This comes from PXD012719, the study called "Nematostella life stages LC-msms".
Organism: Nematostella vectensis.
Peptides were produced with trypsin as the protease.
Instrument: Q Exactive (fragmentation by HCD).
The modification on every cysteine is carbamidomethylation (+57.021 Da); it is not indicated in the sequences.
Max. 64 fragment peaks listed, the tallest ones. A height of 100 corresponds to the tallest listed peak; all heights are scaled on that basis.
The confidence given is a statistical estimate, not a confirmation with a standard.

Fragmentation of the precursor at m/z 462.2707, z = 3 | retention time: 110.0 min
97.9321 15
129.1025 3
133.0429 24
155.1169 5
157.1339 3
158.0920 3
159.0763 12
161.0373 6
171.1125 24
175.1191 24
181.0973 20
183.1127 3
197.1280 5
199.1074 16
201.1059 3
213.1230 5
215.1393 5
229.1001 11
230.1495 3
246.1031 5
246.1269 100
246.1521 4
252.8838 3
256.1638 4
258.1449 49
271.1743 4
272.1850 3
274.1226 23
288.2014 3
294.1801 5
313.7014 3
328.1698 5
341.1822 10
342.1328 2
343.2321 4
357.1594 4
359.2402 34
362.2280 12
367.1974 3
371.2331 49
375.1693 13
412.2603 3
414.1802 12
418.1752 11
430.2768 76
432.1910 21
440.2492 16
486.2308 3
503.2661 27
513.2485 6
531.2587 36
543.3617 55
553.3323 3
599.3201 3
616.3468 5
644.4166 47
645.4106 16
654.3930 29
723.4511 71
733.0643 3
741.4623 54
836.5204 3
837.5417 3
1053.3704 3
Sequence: CITGVLPTLAALR
Reliability: 0.99
Intensity explained: 76%; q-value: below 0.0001; From protein: Vitellogenin (NEMVEDRAFT_v1g205229, A7S177); Protein positions: 1079-1091; Measured neutral mass: 1383.790 Da; Residues whose order the peaks leave open: C1-I2, P7-T8
Fragment assignments: 133.0429 [a1], 158.0920 [y1-NH3], 159.0763 [int. TG], 171.1125 [int. PT-CO], 175.1191 [y1], 181.0973 [int. PT-H2O], 197.1280 [int. IT-H2O], 199.1074 [int. PT], 215.1393 [int. IT], 246.1269 [a2], 256.1638 [int. LAA], 258.1449 [int. TGV], 271.1743 [y2-NH3], 272.1850 [y5^2], 274.1226 [b2], 288.2014 [y2], 313.7014 [y6-H2O^2], 357.1594 [b3-H2O], 359.2402 [y3], 362.2280 [y7-H2O^2], 371.2331 [y7^2], 375.1693 [b3], 414.1802 [b4-H2O], 430.2768 [y4], 432.1910 [b4], 503.2661 [a5], 513.2485 [b5-H2O], 531.2587 [b5], 543.3617 [y5], 723.4511 [y7-H2O], 741.4623 [y7]